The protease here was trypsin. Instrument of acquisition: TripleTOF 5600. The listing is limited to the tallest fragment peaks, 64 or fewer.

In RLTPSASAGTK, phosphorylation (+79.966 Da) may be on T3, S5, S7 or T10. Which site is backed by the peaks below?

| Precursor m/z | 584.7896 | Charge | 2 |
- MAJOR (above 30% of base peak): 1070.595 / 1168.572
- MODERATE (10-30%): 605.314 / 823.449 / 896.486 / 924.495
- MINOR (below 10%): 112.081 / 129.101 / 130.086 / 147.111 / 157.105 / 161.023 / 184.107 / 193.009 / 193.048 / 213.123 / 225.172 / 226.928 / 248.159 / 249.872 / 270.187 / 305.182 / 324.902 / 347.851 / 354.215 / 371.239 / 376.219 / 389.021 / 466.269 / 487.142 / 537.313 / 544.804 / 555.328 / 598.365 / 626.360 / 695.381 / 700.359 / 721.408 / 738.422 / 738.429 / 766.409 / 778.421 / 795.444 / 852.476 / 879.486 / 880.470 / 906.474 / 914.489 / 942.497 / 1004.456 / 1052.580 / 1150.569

Site = S7; peptide = RLTPSAS(ph)AGTK. Placement on S7 fits b5 at 555.328 and b6 at 626.360; placement on S5 does not. The modification must be on S7, not on T10, to fit y2 at 248.159, y3 at 305.182 and y4 at 376.219. S7, not T3, is consistent with b3 at 371.239, b5 at 555.328 and b6 at 626.360.

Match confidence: 98%
Interpreted peaks:
147.111  y1
248.159  y2
305.182  y3
376.219  y4
371.239  b3
555.328  b5
626.360  b6
129.101  y1-H2O
130.086  y1-NH3
700.359  y8-H3PO4
914.489  y10-H3PO4
354.215  b3-NH3
537.313  b5-H2O
695.381  b7-H3PO4
766.409  b8-H3PO4
823.449  b9-H3PO4
924.495  b10-H3PO4
1004.456  b10-H2O
598.365  a6
1168.572  precursor